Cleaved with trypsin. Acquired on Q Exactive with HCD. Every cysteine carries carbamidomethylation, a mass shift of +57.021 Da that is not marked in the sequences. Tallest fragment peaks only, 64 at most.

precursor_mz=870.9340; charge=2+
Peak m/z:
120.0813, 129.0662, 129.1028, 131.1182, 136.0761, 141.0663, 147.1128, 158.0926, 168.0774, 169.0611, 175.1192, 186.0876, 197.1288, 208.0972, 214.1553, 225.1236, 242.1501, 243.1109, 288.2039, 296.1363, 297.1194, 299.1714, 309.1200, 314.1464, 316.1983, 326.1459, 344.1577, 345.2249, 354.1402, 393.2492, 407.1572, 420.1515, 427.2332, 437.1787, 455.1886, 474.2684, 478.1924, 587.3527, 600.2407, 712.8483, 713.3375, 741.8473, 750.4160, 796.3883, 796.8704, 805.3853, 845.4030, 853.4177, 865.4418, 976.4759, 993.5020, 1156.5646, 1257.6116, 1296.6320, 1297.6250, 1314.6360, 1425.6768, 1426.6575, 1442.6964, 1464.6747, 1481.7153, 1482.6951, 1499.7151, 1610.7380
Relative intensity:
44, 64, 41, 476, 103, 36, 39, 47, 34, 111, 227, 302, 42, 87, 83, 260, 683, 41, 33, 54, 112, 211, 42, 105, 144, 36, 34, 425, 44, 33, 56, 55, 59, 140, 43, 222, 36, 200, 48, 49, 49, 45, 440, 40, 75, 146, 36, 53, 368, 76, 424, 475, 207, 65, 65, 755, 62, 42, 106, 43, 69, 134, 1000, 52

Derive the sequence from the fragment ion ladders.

With a charge of 2+, the precursor at m/z 870.9340 amounts to 1739.853 Da as a neutral molecule.

Reading from the C-terminal end, the y series starts at water plus a proton (19.018):
y1 175.1192: +156.1014 = R
y2 288.2039: +113.0847 = L/I
y3 345.2249: +57.0210 = G
y4 474.2684: +129.0435 = E
y5 587.3527: +113.0843 = L/I
y6 750.4160: +163.0633 = Y
y7 865.4418: +115.0258 = D
y8 993.5020: +128.0602 = Q
y9 1156.5646: +163.0626 = Y
y10 1257.6116: +101.0470 = T
y11 1314.6360: +57.0244 = G
y12 1442.6964: +128.0604 = Q
y13 1499.7151: +57.0187 = G
End of the y ladder to MH+: 241.15 = a gap that fits L/I + Q (order open)

b series, read from the N-terminus, beginning at a proton (1.007):
b2 242.1501: +241.1428 = a gap that fits L/I + Q (order open)
b3 299.1714: +57.0213 = G
b4 427.2332: +128.0618 = Q

These singly charged ions give only part of the sequence: <gap 241.1428>GQGTYQDYLEGLR. Mass does not tell L from I, so L stands for either.

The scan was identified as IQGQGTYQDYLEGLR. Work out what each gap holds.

IQ accounts for the 241.1428 gap (calc. 241.143).
The whole peptide comes to 1739.848 Da, against 1739.853 measured.

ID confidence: near certain, 99%
Interpreted peaks: Y immonium at 136.08, y1-NH3 at 158.09, y1 at 175.12, int(QG) at 186.09, a2 at 214.16, b2-NH3 at 225.12, b2 at 242.15, int(GQG) at 243.11, y2 at 288.20, b3 at 299.17, int(QGQ) at 314.15, int(GQGT) at 344.16, y3 at 345.22, int(YQD) at 407.16, b4 at 427.23, y4 at 474.27, y5 at 587.35, y12-H2O++ at 712.85, y12-NH3++ at 713.34, y13-NH3++ at 741.85, y6 at 750.42, y14-H2O++ at 805.39, y7 at 865.44, y8-NH3 at 976.48, y8 at 993.50, y9 at 1156.56, y10 at 1257.61, y11-H2O at 1296.63, y11-H2O M+1 at 1297.63, y11 at 1314.64, y12-NH3 at 1425.68, y12 at 1442.70, y13-H2O at 1481.72, y13-NH3 at 1482.70, y13 at 1499.72, y14-NH3 at 1610.74